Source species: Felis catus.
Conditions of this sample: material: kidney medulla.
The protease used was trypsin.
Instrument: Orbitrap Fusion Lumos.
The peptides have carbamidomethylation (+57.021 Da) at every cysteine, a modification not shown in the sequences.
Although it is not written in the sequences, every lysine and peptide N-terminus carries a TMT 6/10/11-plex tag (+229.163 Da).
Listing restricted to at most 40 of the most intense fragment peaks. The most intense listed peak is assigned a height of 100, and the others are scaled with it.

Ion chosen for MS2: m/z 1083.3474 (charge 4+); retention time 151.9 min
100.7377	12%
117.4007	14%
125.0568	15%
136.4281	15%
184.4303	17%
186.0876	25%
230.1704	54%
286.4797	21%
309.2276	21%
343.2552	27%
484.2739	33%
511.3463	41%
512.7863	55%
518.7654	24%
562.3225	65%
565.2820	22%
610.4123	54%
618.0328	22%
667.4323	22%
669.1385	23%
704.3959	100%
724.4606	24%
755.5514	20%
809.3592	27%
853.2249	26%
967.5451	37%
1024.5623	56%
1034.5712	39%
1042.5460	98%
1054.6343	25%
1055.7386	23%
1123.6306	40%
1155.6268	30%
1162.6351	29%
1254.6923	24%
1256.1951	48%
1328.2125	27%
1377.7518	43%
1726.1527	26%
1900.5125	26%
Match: LPAVGGNEGVGQVVAVGSSVTGVKPGDWVIPANAGLGTWR (good, 90%)
Mods: only the fixed ones
Molecular formula: C189[13C]8H315N51[15N]2O56
Backbone bonds with an ion: 12 of 39
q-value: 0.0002
Taxon: Felis catus
Neutral mass: 4329.360 Da
Peaks accounted for:
100.7377	12% [n/a]
117.4007	14% [n/a]
125.0568	15% [n/a]
136.4281	15% [n/a]
184.4303	17% [n/a]
186.0876	25% [n/a]
230.1704	54% [tag ion]
286.4797	21% [n/a]
309.2276	21% [n/a]
343.2552	27% [b1]
484.2739	33% [n/a]
511.3463	41% [b3]
512.7863	55% [n/a]
518.7654	24% [n/a]
562.3225	65% [n/a]
565.2820	22% [n/a]
610.4123	54% [b4]
618.0328	22% [n/a]
667.4323	22% [b5]
669.1385	23% [n/a]
704.3959	100% [n/a]
724.4606	24% [b6]
755.5514	20% [n/a]
809.3592	27% [n/a]
853.2249	26% [n/a]
967.5451	37% [b8]
1024.5623	56% [b9]
1034.5712	39% [n/a]
1042.5460	98% [y10]
1054.6343	25% [n/a]
1055.7386	23% [n/a]
1123.6306	40% [b10]
1155.6268	30% [y11]
1162.6351	29% [y20 2+]
1254.6923	24% [y12]
1256.1951	48% [n/a]
1328.2125	27% [n/a]
1377.7518	43% [n/a]
1726.1527	26% [n/a]
1900.5125	26% [n/a]